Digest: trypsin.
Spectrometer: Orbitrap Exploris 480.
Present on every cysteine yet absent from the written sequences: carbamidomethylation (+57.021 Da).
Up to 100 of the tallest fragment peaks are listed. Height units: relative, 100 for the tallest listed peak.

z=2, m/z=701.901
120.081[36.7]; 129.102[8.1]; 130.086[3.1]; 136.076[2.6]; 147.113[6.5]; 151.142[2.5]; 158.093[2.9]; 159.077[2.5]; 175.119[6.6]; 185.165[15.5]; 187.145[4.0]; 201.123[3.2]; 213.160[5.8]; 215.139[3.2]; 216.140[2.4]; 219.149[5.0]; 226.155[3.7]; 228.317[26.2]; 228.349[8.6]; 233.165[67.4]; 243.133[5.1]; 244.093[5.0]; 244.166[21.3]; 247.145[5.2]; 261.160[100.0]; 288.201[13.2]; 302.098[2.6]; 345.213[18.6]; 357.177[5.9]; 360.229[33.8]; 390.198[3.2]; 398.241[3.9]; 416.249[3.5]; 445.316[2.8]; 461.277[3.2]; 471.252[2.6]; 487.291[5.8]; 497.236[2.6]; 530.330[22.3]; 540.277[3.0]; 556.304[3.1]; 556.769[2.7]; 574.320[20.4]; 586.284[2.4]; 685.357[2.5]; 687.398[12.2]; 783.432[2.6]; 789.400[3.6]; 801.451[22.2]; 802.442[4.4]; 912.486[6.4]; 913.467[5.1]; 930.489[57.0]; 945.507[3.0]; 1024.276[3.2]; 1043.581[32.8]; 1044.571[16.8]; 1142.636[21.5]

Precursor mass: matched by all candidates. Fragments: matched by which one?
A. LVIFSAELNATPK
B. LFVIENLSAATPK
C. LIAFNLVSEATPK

LFVIENLSAATPK, candidate B.

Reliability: 99%
Labelled peaks: [(120.081, "Imm-F"), (129.102, "y1-H2O"), (130.086, "y1-NH3"), (147.113, "y1"), (159.077, "internal-SA"), (185.165, "internal-VI-CO"), (201.123, "internal-LS"), (213.160, "internal-VI"), (215.139, "internal-IE-CO"), (219.149, "internal-FV-CO"), (226.155, "y2-H2O"), (233.165, "a2"), (243.133, "internal-IE"), (244.093, "internal-EN"), (244.166, "y2"), (247.145, "internal-FV"), (261.160, "b2"), (345.213, "y3"), (357.177, "internal-IEN"), (360.229, "b3"), (398.241, "y4-H2O"), (416.249, "y4"), (487.291, "y5"), (556.304, "y6-H2O"), (574.320, "y6"), (687.398, "y7"), (783.432, "y8-H2O"), (801.451, "y8"), (912.486, "y9-H2O"), (913.467, "y9-NH3"), (930.489, "y9"), (1043.581, "y10"), (1142.636, "y11")]